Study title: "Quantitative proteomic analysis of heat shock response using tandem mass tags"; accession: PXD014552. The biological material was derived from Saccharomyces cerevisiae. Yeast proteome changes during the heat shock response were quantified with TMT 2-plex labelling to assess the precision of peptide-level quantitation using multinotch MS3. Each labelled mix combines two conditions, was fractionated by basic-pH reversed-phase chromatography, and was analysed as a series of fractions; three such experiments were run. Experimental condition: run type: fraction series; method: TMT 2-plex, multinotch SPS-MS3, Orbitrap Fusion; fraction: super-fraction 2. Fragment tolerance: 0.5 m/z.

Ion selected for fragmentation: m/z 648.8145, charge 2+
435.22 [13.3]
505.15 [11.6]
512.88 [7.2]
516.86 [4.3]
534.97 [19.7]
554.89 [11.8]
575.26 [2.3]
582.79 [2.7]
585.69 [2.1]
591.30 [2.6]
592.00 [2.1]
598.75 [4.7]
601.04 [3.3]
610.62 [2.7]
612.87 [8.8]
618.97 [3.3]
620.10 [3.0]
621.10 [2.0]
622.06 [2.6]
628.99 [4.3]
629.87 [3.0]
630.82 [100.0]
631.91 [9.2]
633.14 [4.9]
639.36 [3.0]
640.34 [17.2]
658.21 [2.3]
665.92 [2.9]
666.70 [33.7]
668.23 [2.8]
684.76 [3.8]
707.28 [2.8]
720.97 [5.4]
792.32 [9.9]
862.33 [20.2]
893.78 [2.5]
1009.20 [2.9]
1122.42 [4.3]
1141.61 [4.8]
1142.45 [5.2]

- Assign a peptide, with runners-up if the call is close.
  [TMT6plex]-C[Carbamidomethyl]DQNDFLR
Confidence: almost certain, 98%

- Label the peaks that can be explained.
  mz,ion
435.22,y3
505.15,b2
792.32,y6
862.33,b5
1122.42,b7

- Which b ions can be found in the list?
  b2, b5 and b7.

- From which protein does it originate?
  Dimethyladenosine transferase (DIM1, P41819), residues 298 to 305.